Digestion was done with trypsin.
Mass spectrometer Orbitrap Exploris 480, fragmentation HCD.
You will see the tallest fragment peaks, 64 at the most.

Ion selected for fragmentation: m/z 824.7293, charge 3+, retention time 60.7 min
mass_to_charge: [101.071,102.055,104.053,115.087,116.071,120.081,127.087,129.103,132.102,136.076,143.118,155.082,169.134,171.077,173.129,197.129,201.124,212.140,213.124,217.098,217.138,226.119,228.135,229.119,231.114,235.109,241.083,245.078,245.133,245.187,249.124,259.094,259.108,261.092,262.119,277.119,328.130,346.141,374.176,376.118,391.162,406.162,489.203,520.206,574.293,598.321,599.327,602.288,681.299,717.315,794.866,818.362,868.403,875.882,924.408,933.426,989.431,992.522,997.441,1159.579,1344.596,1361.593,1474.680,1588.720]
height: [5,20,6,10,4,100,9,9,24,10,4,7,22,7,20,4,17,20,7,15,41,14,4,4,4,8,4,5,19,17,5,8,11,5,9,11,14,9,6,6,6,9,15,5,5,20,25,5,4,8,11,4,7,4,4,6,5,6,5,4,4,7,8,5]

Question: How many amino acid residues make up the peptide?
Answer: 21 residues long.

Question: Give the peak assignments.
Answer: 132.10 [y1]; 245.19 [y2]; 245.13 [b2]; 374.18 [b3]; 489.20 [b4]; 602.29 [b5]; 717.32 [b6]; 818.36 [b7]; 989.43 [b9]; 1361.59 [b12]; 681.30 [b12++]; 1474.68 [b13]; 1588.72 [b14]; 794.87 [b14++]; 868.40 [b15++]; 997.44 [b17++]; 924.41 [b16-NH3++]; 217.14 [a2]; 574.29 [a5]; 173.13 [SI-CO internal]; 201.12 [SI internal]; 217.10 [FS-H2O internal]; 228.14 [LN internal]; 229.12 [DL internal]; 235.11 [FS internal]; 241.08 [EE-H2O internal]; 245.08 [ED internal]; 249.12 [FE-CO internal]; 259.09 [EE internal]; 259.11 [FE-H2O internal]; 261.09 [ME internal]; 262.12 [NF internal]; 277.12 [FE internal]; 376.12 [MED internal]; 391.16 [NFE internal]; 406.16 [FEE internal]; 520.21 [NFEE internal]; 102.06 [Imm-E]; 104.05 [Imm-M]; 120.08 [Imm-F]

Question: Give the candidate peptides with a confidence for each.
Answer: IMEDLDTNGDKELNFEEFSIL [very strong, 99%]

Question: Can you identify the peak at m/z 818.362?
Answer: The peak at m/z 818.362 comes from b7, that is, the first 7 residues (IMEDLDT), charge 1+.

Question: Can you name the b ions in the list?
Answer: b2, b3, b4, b5, b6, b7, b9, b12, b13, b14, b15 and b17.